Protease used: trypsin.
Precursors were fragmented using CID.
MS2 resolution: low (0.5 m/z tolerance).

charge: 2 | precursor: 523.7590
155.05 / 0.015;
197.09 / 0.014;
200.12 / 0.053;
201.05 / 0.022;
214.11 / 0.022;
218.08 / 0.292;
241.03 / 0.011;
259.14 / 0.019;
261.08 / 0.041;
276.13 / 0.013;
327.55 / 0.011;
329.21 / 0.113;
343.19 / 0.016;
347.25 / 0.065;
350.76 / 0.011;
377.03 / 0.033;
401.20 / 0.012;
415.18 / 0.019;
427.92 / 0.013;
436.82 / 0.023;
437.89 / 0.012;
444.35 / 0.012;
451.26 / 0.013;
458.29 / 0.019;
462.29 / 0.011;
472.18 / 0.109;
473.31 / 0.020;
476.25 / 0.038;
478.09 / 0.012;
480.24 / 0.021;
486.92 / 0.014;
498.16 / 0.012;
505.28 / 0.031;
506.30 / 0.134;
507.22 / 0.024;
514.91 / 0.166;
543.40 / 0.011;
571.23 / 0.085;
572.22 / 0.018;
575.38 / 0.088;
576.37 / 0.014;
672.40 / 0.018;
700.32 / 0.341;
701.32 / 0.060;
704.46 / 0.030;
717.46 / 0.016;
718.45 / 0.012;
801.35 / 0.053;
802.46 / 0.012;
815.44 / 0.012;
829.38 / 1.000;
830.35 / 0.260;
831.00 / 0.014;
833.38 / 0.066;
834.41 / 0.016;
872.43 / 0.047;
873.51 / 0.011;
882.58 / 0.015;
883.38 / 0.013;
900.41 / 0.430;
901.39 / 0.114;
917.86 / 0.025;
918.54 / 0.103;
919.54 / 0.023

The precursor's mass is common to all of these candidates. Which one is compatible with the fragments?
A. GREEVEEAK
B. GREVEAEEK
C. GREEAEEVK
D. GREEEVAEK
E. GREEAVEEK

Option A. Count the b and y ions that match: 15 for A, 8 for B, 11 for C, 11 for D and 9 for E.

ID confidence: 99%
Fragment ions:
200.12 y2-H2O
214.11 b2
218.08 y2
329.21 y3-H2O
347.25 y3
472.18 b4
473.31 b4 iso1
476.25 y4
514.91 precursor-H2O 2+
571.23 b5
572.22 b5 iso1
575.38 y5
576.37 y5 iso1
700.32 b6
701.32 b6 iso1
704.46 y6
801.35 a7
829.38 b7
830.35 b7 iso1
833.38 y7
834.41 y7 iso1
872.43 a8
900.41 b8
901.39 b8 iso1